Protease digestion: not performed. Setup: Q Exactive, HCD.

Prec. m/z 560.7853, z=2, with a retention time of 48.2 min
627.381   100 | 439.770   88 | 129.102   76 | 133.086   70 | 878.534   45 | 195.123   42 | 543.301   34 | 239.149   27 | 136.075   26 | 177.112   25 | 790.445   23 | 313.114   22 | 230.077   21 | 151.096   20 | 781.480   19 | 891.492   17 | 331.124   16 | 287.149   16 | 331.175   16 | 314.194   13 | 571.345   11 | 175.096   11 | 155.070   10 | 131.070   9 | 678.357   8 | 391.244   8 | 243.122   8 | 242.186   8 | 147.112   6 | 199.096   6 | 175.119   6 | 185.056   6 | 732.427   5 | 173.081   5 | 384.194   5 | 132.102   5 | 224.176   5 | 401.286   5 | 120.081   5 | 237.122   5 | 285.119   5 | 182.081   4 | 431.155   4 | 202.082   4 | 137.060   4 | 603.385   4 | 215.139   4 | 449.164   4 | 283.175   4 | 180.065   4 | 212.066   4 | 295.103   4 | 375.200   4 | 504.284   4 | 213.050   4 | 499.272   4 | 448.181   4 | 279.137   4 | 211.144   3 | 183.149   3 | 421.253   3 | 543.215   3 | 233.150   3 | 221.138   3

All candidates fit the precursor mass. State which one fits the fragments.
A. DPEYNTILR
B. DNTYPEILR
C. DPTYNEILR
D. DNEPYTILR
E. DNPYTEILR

Best fit: B
Matches among the b and y ions: 2 for A, 8 for B, 2 for C, 4 for D and 4 for E.

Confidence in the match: 99%
Labelled peaks: 136.08 -> imm Y; 175.12 -> y1; 202.08 -> a2; 212.07 -> b2-H2O; 213.05 -> b2-NH3; 230.08 -> b2; 313.11 -> b3-H2O; 314.19 -> y5++; 331.12 -> b3; 401.29 -> y3; 627.38 -> y5; 790.45 -> y6; 891.49 -> y7